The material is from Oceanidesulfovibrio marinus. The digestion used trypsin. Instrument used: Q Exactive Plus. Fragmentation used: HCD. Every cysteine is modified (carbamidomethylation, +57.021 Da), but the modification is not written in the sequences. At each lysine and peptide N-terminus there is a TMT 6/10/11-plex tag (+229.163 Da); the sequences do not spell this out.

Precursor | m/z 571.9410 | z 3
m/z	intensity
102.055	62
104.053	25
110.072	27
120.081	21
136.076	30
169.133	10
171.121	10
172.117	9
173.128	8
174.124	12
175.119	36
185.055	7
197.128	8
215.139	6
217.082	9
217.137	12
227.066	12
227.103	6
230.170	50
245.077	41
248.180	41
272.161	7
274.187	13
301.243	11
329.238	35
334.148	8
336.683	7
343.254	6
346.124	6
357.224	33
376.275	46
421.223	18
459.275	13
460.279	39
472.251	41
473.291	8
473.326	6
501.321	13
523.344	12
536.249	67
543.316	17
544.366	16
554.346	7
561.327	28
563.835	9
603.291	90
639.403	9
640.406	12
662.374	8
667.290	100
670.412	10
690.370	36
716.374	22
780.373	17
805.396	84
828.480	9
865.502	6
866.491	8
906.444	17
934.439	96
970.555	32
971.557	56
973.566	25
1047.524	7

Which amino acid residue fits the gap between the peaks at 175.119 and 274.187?
Delta = 99.068; match: valine (V) (residue mass 99.068).

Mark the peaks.
y1 = 175.119 | y2 = 274.187 | y3 = 421.223 | y4 = 536.249 | y5 = 667.290 | y5++ = 334.148 | y6 = 780.373 | b1 = 329.238 | b2 = 460.279 | b3 = 561.327 | b4 = 690.370 | b5 = 805.396 | b6 = 934.439 | b7 = 1047.524 | y3-CH4SO = 357.224 | y4-CH4SO = 472.251 | y5-CH4SO = 603.291 | y6-CH4SO = 716.374 | b3-H2O = 543.316 | a1 = 301.243 | a4 = 662.374 | a6 = 906.444 | int. ED-CO = 217.082 | int. ED-H2O = 227.066 | int. ED = 245.077 | int. TED = 346.124 | immonium E = 102.055 | immonium M = 104.053 | whole tag = 230.170

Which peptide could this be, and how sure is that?
VMTEDEIMDM[Oxidation]VR
Confidence in the match: almost certain

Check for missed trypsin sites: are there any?
There are none.

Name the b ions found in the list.
b1, b2, b3, b4, b5, b6 and b7.